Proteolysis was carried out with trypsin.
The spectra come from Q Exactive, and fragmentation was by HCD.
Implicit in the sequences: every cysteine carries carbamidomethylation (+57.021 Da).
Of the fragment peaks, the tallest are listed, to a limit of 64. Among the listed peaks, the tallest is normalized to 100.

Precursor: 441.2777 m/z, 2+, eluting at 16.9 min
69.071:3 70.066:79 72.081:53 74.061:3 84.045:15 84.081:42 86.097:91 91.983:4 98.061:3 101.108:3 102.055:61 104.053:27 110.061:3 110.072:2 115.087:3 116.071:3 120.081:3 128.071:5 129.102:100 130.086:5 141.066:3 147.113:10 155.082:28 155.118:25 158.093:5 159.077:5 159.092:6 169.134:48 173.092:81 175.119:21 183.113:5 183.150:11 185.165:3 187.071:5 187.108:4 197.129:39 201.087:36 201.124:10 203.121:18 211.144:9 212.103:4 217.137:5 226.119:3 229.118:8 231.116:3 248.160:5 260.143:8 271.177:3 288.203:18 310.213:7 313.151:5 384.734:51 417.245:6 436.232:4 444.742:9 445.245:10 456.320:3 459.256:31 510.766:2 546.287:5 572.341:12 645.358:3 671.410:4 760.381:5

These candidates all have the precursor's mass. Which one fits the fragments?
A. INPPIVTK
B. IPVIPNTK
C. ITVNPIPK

Candidate B.

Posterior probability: 99%
Identified fragments: 147.113 (y1 +K), 248.160 (y2 +T), 459.256 (y4 +PN), 572.341 (y5 +I), 671.410 (y6 +V), 384.734 (y7²⁺ +P), 211.144 (b2 +IP), 310.213 (b3 +V), 129.102 (y1-H2O), 130.086 (y1-NH3), 183.150 (a2), 313.151 (PNT internal), 70.066 (imm. P), 72.081 (imm. V), 74.061 (imm. T), 84.081 (imm. K-NH3), 86.097 (imm. L/I), 101.108 (imm. K)
Probably mixed in: AEVMKDVEELR [z=3] - 175.119 (y1), 201.087 (b2), 288.203 (y2), 417.245 (y3), 546.287 (y4), 645.358 (y5), 760.381 (y6)